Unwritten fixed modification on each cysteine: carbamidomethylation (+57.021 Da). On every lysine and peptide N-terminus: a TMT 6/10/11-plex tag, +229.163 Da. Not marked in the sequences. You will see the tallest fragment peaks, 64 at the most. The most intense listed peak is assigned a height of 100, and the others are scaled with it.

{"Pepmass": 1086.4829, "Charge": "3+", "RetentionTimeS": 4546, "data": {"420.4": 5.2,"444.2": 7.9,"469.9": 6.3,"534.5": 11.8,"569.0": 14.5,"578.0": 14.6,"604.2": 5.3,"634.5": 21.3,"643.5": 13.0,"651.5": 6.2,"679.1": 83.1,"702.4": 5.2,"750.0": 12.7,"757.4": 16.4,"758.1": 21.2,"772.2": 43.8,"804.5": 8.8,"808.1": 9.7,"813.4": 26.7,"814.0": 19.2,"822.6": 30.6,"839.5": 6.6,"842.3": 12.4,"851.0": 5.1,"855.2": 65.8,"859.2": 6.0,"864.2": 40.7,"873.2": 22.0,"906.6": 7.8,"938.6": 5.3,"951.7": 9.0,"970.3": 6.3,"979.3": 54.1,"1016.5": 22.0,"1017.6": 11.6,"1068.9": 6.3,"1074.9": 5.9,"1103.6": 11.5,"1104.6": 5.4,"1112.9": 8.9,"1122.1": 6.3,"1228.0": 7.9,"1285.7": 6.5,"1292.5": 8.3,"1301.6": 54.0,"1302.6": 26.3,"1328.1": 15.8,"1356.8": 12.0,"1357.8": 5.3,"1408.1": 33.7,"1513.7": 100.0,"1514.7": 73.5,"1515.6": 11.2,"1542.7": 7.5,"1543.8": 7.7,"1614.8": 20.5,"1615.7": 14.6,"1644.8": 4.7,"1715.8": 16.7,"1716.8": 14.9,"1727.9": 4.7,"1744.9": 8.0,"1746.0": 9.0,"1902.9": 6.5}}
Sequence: ENATGHVESMAWTTPDPTSPDEACPDGR [0.99]
Modified residues: only the fixed ones; Calculated monoisotopic mass: 3256.4240 Da; Precursor mass error: +0.9 ppm; Cleavages seen: 17 of 27
Interpreted peaks: b6(2+) (420.4), y4 (444.2), b7(2+) (469.9), b8(2+) (534.5), b9-H2O(2+) (569.0), b9(2+) (578.0), y5 (604.2), b10-H2O(2+) (634.5), b10(2+) (643.5), y12(2+) (651.5), b11(2+) (679.1), b5 (702.4), y14(2+) (757.4), b12(2+) (772.2), y7 (804.5), y15(2+) (808.1), b13(2+) (822.6), b6 (839.5), b14-H2O(2+) (864.2), b14(2+) (873.2), b7 (938.6), y17(2+) (951.7), b16(2+) (979.3), y9 (1016.5), y9 iso1 (1017.6), y10 (1103.6), y10 iso1 (1104.6), b19-H2O(2+) (1112.9), b21(2+) (1228.0), b10 (1285.7), b22(2+) (1292.5), y12 (1301.6), y12 iso1 (1302.6), b11 (1356.8), y14 or b26(2+) (1513.7), y15 (1614.8), y15 iso1 (1615.7), y16 (1715.8), y16 iso1 (1716.8), b14-NH3 (1727.9), b14 (1744.9), b14 iso1 (1746.0)

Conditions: Sample source (organism): Homo sapiens. The sample: run type: fraction series; strain: Jurkat; material: cells; health: T-cell acute lymphoblastic leukemia cell line; time: 4 hours; tmt channels: vehicle (DMSO) x3, ALV1 1 µM, ALV2 1 µM; fraction: 16. Digest: trypsin. Note that the data were acquired on Orbitrap Fusion Lumos with CID fragmentation. The fragment scans are low resolution (about ±0.5 m/z).